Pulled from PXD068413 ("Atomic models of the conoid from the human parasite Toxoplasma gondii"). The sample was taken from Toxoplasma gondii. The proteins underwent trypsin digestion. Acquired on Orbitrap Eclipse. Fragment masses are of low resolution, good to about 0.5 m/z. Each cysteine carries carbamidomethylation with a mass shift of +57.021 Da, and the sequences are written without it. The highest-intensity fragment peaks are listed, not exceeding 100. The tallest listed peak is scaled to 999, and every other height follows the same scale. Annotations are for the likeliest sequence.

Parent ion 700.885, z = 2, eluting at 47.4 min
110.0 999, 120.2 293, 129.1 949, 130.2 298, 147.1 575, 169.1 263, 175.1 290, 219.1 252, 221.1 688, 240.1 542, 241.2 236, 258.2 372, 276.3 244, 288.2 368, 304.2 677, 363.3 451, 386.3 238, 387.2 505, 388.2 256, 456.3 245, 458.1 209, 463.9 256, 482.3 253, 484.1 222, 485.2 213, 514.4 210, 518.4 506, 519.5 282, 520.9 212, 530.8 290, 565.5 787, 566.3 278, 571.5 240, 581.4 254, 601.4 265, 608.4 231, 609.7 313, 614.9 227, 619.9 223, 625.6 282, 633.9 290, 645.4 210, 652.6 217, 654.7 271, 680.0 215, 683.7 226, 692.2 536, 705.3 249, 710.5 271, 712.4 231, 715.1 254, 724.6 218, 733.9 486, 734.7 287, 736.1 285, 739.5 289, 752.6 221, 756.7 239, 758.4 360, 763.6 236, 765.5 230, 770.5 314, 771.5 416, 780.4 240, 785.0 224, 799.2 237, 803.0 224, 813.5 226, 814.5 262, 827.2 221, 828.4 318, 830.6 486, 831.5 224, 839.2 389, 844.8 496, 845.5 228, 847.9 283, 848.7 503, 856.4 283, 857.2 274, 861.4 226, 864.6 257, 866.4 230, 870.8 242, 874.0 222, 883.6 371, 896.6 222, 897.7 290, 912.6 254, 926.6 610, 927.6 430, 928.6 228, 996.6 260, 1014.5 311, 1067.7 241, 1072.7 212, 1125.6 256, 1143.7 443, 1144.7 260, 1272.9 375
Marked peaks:
129.1	y1-H2O
147.1	y1
240.1	b2-H2O
692.2	prec-H2O^2+
518.4	y4
830.6	y7
1143.7	y10
1272.9	y11
258.2	b2
883.6	b8
770.5	b7
1144.7	y10 isotope
996.6	b9
1125.6	b10
276.3	y2
571.5	b5
813.5	y7-NH3
831.5	y7 isotope
752.6	b7-H2O
1072.7	y9
458.1	b4
Peptide candidates:
- KEAELQALIEEK: 99%
PTMs: none
Elemental formula: C61H105N15O22
Calculated monoisotopic mass: 1399.7559 Da
Backbone bonds with an ion: 10 of 11
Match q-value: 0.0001
Protein: Uncharacterized protein (TGME49_230340, S8GB40)
Residues: 361-372
Taxon: Toxoplasma gondii